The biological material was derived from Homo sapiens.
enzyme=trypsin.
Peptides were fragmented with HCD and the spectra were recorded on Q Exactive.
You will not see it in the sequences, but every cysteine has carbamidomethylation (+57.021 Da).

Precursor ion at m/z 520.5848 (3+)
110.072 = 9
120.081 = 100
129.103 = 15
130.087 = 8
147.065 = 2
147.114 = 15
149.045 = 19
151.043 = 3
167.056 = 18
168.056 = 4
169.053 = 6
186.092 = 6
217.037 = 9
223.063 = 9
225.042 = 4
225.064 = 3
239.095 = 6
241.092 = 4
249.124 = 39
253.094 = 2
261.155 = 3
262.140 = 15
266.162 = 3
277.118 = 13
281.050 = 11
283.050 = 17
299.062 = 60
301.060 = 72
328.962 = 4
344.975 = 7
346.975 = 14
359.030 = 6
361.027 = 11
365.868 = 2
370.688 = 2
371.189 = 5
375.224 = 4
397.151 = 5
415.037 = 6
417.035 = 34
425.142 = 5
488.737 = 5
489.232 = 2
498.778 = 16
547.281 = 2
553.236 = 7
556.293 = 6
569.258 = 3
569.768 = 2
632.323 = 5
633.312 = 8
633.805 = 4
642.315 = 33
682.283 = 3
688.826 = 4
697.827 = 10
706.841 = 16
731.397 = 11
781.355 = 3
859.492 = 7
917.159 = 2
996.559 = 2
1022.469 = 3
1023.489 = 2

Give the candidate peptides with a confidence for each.
FEGDDHKVEQLDK
Match confidence: high, 99%

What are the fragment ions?
147.114	y(1)
262.140	y(2)
375.224	y(3)
632.323	y(5)
731.397	y(6)
859.492	y(7)
996.559	y(8)
498.778	y(8)^2
556.293	y(9)^2
642.315	y(11)^2
706.841	y(12)^2
277.118	b(2)
129.103	y(1)-H2O
130.087	y(1)-NH3
547.281	y(9)-H2O^2
633.312	y(11)-H2O^2
633.805	y(11)-NH3^2
697.827	y(12)-H2O^2
249.124	a(2)
253.094	internal-DH
266.162	internal-HK
425.142	internal-GDDH
110.072	immonium H
120.081	immonium F

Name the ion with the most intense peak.
Ion: immonium F. m/z: 120.081. Corresponds to the immonium ion of phenylalanine.

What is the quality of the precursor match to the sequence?
Compared with the calculated m/z (520.5827), the error amounts to +4.0 ppm.